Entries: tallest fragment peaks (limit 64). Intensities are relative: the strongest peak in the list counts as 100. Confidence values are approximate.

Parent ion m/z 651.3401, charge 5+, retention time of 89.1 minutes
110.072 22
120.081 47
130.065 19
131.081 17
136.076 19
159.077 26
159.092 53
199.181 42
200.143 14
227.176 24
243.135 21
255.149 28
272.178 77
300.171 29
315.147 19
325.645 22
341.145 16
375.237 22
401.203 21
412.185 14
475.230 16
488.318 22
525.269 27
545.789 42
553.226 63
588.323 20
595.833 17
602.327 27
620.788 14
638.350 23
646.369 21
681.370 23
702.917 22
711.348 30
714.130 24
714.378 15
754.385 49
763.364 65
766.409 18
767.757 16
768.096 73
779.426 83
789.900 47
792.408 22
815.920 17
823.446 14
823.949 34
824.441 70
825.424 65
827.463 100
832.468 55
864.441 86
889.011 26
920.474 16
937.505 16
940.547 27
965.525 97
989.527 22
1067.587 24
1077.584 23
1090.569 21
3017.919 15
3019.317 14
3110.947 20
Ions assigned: y10^2+ (595.833), y13^2+ (754.385), y14^2+ (789.900), y15^2+ (825.424), y21^3+ (766.409), b2 (159.077), b4 (401.203), a2 (131.081), imm(H) (110.072), imm(F) (120.081)
Leading candidate: SALEPPDFVHVVAQIAAGMEFLSSHHVVHK
How sure: 0.60
Observed mass: 3251.664 Da
Looks chimeric with: WLPAGDALLQMITIHLPSPVTAQK/4 at m/z 650.86, with b2 (300.171), b7 (711.348), b8 (824.441), y8 (827.463), y9 (940.547)

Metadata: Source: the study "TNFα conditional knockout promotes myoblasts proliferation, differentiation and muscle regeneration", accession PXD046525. The sample originates from Mus musculus. Experimental condition: material: primary myoblasts; genotype: floxed control (Tnf flox); time: 2 days differentiation; extract: cytoplasmic protein fraction. Protease for the digest: trypsin. Spectra were acquired by HCD fragmentation; the instrument was Orbitrap Exploris 480.